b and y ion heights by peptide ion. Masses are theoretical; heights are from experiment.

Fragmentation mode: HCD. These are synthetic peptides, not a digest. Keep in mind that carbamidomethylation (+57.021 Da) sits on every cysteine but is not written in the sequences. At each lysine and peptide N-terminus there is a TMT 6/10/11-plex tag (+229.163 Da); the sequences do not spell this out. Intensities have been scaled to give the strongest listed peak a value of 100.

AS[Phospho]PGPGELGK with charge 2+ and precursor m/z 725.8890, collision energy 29
301.207 ; intensité 24 [b1]
376.276 ; intensité 13 [y1]
415.253 ; intensité 3 [y6^2]
433.297 ; intensité 19 [y2]
468.206 ; intensité 58 [b2]
492.290 ; intensité 5 [y8^2]
546.381 ; intensité 18 [y3]
622.280 ; intensité 17 [b4]
675.424 ; intensité 5 [y4]
732.445 ; intensité 3 [y5]
776.354 ; intensité 2 [b6]
829.498 ; intensité 25 [y6]
886.520 ; intensité 7 [y7]
905.397 ; intensité 4 [b7]
983.572 ; intensité 100 [y8]
1018.481 ; intensité 1 [b8]

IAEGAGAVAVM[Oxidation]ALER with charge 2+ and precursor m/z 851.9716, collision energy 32
175.119 ; intensité 55 [y1]
304.162 ; intensité 6 [y2]
343.254 ; intensité 100 [b1]
414.291 ; intensité 49 [b2]
417.246 ; intensité 4 [y3]
488.283 ; intensité 10 [y4]
543.334 ; intensité 68 [b3]
600.355 ; intensité 18 [b4]
635.318 ; intensité 4 [y5]
671.393 ; intensité 29 [b5]
728.414 ; intensité 14 [b6]
734.387 ; intensité 3 [y6]
799.451 ; intensité 46 [b7]
805.424 ; intensité 9 [y7]
898.520 ; intensité 27 [b8]
904.492 ; intensité 4 [y8]
969.557 ; intensité 25 [b9]
975.529 ; intensité 3 [y9]
1032.551 ; intensité 10 [y10]
1068.625 ; intensité 15 [b10]
1103.588 ; intensité 2 [y11]
1160.609 ; intensité 14 [y12]
1286.698 ; intensité 2 [b12]
1289.652 ; intensité 5 [y13]
1360.689 ; intensité 15 [y14]
1528.824 ; intensité 3 [b14]

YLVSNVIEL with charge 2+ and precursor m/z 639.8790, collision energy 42
132.102 ; intensité 12 [y1]
261.145 ; intensité 2 [y2]
393.234 ; intensité 27 [b1]
506.318 ; intensité 52 [b2]
605.386 ; intensité 40 [b3]
692.418 ; intensité 36 [b4]
806.461 ; intensité 100 [b5]
905.529 ; intensité 22 [b6]

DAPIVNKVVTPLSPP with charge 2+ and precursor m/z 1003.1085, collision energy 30
116.071 ; intensité 2 [y1]
213.123 ; intensité 38 [y2]
300.155 ; intensité 6 [y3]
345.197 ; intensité 6 [b1]
416.234 ; intensité 6 [b2]
510.292 ; intensité 9 [y5]
598.874 ; intensité 4 [b7^2]
626.371 ; intensité 3 [b4]
648.408 ; intensité 9 [b8^2]
697.942 ; intensité 20 [b9^2]
725.440 ; intensité 3 [b5]
748.466 ; intensité 47 [b10^2]
796.992 ; intensité 3 [b11^2]
853.534 ; intensité 36 [b12^2]
897.050 ; intensité 100 [b13^2]
945.577 ; intensité 5 [b14^2]
1196.740 ; intensité 3 [b7]
1280.778 ; intensité 2 [y10]
1295.809 ; intensité 4 [b8]
1394.877 ; intensité 6 [b9]
1495.925 ; intensité 8 [b10]
1793.094 ; intensité 3 [b13]

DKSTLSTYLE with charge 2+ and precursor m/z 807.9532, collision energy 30
148.060 ; intensité 5 [y1]
261.145 ; intensité 18 [y2]
345.197 ; intensité 12 [b1]
424.208 ; intensité 2 [y3]
502.313 ; intensité 24 [b5^2]
545.829 ; intensité 39 [b6^2]
596.353 ; intensité 100 [b7^2]
677.885 ; intensité 97 [b8^2]
702.455 ; intensité 1 [b2]
734.427 ; intensité 52 [b9^2]
890.535 ; intensité 2 [b4]
1003.619 ; intensité 3 [b5]
1090.651 ; intensité 3 [b6]
1191.698 ; intensité 3 [b7]
1270.709 ; intensité 2 [y9]
1354.762 ; intensité 2 [b8]

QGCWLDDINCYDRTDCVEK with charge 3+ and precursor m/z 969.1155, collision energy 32
358.229 ; intensité 40 [b1]
376.276 ; intensité 40 [y1]
505.318 ; intensité 20 [y2]
568.800 ; intensité 100 [y7^2]
575.281 ; intensité 20 [b3]
764.417 ; intensité 60 [y4]
901.424 ; intensité 100 [y12^2]
958.938 ; intensité 80 [y13^2]
963.427 ; intensité 100 [b13^2]
989.471 ; intensité 40 [b6]
1071.465 ; intensité 60 [b15^2]
1104.498 ; intensité 60 [b7]
1274.559 ; intensité 20 [y18^2]

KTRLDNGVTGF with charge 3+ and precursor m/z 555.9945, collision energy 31
166.086 ; intensité 40 [y1]
223.108 ; intensité 36 [y2]
324.155 ; intensité 13 [y3]
422.792 ; intensité 1 [b3^2]
536.848 ; intensité 30 [b5^2]
593.869 ; intensité 6 [b6^2]
622.380 ; intensité 56 [b7^2]
671.914 ; intensité 100 [b8^2]
722.438 ; intensité 57 [b9^2]
750.949 ; intensité 51 [b10^2]

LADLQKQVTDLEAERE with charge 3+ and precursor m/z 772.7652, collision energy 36
148.060 ; intensité 4 [y1]
304.162 ; intensité 32 [y2]
343.254 ; intensité 42 [b1]
414.291 ; intensité 21 [b2]
433.204 ; intensité 3 [y3]
504.241 ; intensité 36 [y4]
529.318 ; intensité 90 [b3]
564.363 ; intensité 30 [b6^2]
628.392 ; intensité 52 [b7^2]
633.284 ; intensité 10 [y5]
642.402 ; intensité 17 [b4]
677.927 ; intensité 26 [b8^2]
728.450 ; intensité 14 [b9^2]
746.368 ; intensité 85 [y6]
770.461 ; intensité 16 [b5]
773.917 ; intensité 12 [y11^2]
785.964 ; intensité 100 [b10^2]
837.947 ; intensité 9 [y12^2]
842.506 ; intensité 17 [b11^2]
861.395 ; intensité 13 [y7]
894.489 ; intensité 41 [y13^2]
907.027 ; intensité 38 [b12^2]
942.546 ; intensité 17 [b13^2]
952.002 ; intensité 6 [y14^2]
962.443 ; intensité 24 [y8]
987.521 ; intensité 27 [y15^2]
1007.067 ; intensité 14 [b14^2]
1061.511 ; intensité 13 [y9]
1189.570 ; intensité 13 [y10]

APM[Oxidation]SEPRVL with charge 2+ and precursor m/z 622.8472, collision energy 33
301.207 ; intensité 52 [b1]
472.747 ; intensité 8 [y8^2]
484.324 ; intensité 100 [y4]
507.766 ; intensité 12 [b7^2]
557.300 ; intensité 4 [b8^2]
761.370 ; intensité 24 [b5]
944.487 ; intensité 8 [y8]

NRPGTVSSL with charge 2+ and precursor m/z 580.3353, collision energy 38
132.102 ; intensité 47 [y1]
219.134 ; intensité 100 [y2]
306.166 ; intensité 26 [y3]
327.698 ; intensité 11 [b4^2]
344.213 ; intensité 16 [b1]
378.222 ; intensité 44 [b5^2]
427.756 ; intensité 45 [b6^2]
471.272 ; intensité 86 [b7^2]
500.314 ; intensité 39 [b2]
506.282 ; intensité 14 [y5]
514.788 ; intensité 99 [b8^2]
660.356 ; intensité 39 [y7]
755.436 ; intensité 12 [b5]
816.457 ; intensité 13 [y8]
854.505 ; intensité 12 [b6]
941.537 ; intensité 14 [b7]
1028.569 ; intensité 8 [b8]